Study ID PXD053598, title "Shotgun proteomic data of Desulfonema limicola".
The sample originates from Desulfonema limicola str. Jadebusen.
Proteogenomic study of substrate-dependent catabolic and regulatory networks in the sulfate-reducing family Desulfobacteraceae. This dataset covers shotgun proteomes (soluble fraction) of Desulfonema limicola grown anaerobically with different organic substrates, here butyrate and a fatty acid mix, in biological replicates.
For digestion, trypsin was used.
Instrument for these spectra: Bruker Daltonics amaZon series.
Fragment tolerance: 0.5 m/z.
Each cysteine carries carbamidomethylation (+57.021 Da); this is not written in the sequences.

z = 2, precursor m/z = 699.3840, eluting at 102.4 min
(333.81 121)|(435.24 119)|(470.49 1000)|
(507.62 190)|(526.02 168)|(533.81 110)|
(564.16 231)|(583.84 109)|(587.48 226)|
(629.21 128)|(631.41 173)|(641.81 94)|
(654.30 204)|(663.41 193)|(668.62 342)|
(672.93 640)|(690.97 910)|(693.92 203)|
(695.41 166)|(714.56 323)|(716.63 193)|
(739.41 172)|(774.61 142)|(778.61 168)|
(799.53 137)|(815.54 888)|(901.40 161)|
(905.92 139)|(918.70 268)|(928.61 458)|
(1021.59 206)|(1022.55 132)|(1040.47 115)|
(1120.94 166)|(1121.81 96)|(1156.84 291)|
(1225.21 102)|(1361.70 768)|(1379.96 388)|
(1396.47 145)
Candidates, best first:
- IQDILTDEPVVR [near certain]
Molecular formula: C61H104N16O21; Calculated mass: 1396.7562 Da; Matched intensity: 29%; Bond coverage: 5 of 11; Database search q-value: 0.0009; Protein match: Uncharacterized protein (dnl_17860, A0A975GFU2); Protein positions: 235-246; Protein's organism: Desulfonema limicola; Neutral mass: 1396.753 Da; Order taken from the database: I1-Q2, D3-L5, P9-R12
Fragment annotation: y4 (470.49), y6 (714.56), y7 (815.54), y10 (1156.84), b7 (799.53), y8 or b8 (928.61)